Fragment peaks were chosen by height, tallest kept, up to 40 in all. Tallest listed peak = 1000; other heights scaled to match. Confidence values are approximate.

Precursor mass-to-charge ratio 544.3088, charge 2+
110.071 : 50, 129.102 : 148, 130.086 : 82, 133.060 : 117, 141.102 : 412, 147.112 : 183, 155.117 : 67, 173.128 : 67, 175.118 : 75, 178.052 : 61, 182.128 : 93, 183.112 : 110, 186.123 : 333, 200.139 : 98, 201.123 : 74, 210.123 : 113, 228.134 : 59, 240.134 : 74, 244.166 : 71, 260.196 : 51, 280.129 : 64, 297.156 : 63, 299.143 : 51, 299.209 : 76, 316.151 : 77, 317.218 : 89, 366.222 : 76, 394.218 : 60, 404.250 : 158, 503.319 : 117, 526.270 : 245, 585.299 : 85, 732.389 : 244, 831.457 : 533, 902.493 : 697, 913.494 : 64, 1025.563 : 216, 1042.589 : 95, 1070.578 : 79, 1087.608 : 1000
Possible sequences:
1. (cam)-KAVNDVSGLK (90%)
PTMs: carbamidomethylation on the N-terminus | Monoisotopic mass: 1086.6033 Da | Precursor mass error: -0.3 ppm | Backbone bonds with an ion: 8 of 9 | From protein: Probable rRNA-processing protein EBP2 (Ebna1bp2, Q9D903) | Position in protein: 45-54 | Species: Mus musculus | Observed mass: 1086.603 Da | Stretches of unproven order: N4-D5
Labelled peaks: y1-H2O+ (129.10); y1-NH3+ (130.09); y1+ (147.11); b1+ (186.12); b2-NH3+ (240.13); y2+ (260.20); y3-H2O+ (299.21); y3+ (317.22); y4+ (404.25); y5+ (503.32); b5+ (585.30); y7+ (732.39); y8+ (831.46); y9+ (902.49); parent+ (1087.61)

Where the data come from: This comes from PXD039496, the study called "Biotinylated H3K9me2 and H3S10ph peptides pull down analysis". The sample comes from Mus musculus. The sample: strain: EGFP-SSC cell line; material: spermatogonial stem cell lysate; treatment: H3S10ph peptide bait; time: 48 h differentiation co-culture; extract: biotin-streptavidin peptide pull-down, on-bead digest. Proteins were subjected to digestion with trypsin. Mass spectrometer used: Orbitrap Fusion Lumos. Peaks come from MaxQuant's processed lists, in which most multiply charged fragments are given as 1+.